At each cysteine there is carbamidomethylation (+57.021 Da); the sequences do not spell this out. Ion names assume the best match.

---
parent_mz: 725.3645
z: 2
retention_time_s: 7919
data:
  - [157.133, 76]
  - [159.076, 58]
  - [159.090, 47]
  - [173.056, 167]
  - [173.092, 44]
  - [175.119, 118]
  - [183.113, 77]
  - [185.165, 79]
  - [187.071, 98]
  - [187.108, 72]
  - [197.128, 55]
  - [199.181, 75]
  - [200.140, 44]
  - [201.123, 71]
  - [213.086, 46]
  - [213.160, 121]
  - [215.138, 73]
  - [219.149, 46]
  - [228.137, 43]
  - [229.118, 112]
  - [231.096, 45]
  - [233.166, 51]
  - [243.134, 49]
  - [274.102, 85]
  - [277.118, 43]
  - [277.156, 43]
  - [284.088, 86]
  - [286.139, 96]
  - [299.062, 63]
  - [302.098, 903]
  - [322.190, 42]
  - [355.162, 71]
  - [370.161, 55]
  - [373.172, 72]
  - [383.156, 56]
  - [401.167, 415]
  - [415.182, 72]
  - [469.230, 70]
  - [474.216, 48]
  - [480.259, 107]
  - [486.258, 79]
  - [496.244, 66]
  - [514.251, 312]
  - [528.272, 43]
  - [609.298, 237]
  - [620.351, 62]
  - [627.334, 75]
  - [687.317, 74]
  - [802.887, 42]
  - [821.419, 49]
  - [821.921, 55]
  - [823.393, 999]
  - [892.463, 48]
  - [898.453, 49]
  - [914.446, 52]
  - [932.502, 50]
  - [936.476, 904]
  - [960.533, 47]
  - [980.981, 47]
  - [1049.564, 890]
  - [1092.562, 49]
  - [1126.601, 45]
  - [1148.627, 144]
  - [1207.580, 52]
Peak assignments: 175.119 y1+; 480.259 y4+; 609.298 y5+; 823.393 y7+; 936.476 y8+; 1049.564 y9+; 1148.627 y10+; 173.056 b2+; 302.098 b3+; 401.167 b4+; 514.251 b5+; 627.334 b6+; 284.088 b3-H2O+; 383.156 b4-H2O+; 496.244 b5-H2O+; 274.102 a3+; 373.172 a4+; 486.258 a5+; 159.076 int. TG; 185.165 int. VL-CO; 187.071 int. GE; 201.123 int. EV-CO; 213.160 int. VL; 229.118 int. EV; 277.118 int. EF; 286.139 int. GEV
Possible identities:
  DGEVLIVDEFTGR, confident, 99%
Theoretical neutral mass: 1448.7147 Da; Intensity explained: 76%; Cleavages seen: 8 of 12; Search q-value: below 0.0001; From protein: Protein translocase subunit SecA (secA, O67718); Position in protein: 373-385; Measured neutral mass: 1448.714 Da; Order not fixed by the main ion series: D1-G2, V7-D8, F10-G12

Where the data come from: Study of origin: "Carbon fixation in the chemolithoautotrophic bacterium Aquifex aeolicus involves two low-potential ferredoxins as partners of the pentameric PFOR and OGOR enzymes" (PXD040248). The specimen is from Aquifex aeolicus. Sample conditions: strain: VF5; material: cells; medium: SME mineral medium with H2/CO2 and thiosulfate; time: late exponential phase; extract: soluble fraction. The peptides come from proteins digested with trypsin. Fragmentation was carried out by HCD, with Q Exactive as the instrument.